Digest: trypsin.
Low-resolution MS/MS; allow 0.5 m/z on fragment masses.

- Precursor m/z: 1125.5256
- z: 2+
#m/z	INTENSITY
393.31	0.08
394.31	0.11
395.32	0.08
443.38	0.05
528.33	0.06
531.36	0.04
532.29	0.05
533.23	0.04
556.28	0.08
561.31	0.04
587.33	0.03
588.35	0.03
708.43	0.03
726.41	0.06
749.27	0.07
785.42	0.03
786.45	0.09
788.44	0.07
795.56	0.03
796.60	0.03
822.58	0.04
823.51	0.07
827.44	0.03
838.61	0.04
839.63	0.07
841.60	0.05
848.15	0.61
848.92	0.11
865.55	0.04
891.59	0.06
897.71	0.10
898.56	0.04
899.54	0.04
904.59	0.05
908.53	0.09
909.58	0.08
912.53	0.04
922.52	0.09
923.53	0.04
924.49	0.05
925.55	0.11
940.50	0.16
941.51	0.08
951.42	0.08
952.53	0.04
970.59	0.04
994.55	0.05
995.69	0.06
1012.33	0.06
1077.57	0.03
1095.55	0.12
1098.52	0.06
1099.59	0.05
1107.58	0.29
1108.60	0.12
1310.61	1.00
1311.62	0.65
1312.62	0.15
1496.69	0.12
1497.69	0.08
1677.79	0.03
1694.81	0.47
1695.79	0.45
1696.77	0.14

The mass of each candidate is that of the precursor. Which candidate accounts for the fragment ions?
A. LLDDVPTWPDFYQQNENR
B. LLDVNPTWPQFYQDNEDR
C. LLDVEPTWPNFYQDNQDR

It's A: LLDDVPTWPDFYQQNENR. Ion types: b and y; matched: 13 for A, 7 for B and 3 for C.

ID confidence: secure
Fragment ions:
528.33	a5
532.29	y4
556.28	b5
726.41	a7
788.44	y6
848.15	y13(2+)
897.71	y14(2+)
912.53	a8
922.52	b8-H2O
923.53	b8-H2O 13C
940.50	b8
941.51	b8 13C
951.42	y7
952.53	y7 13C
1098.52	y8
1099.59	y8 13C
1310.61	y10
1311.62	y10 13C
1496.69	y11
1497.69	y11 13C
1677.79	y13-NH3
1694.81	y13
1695.79	y13 13C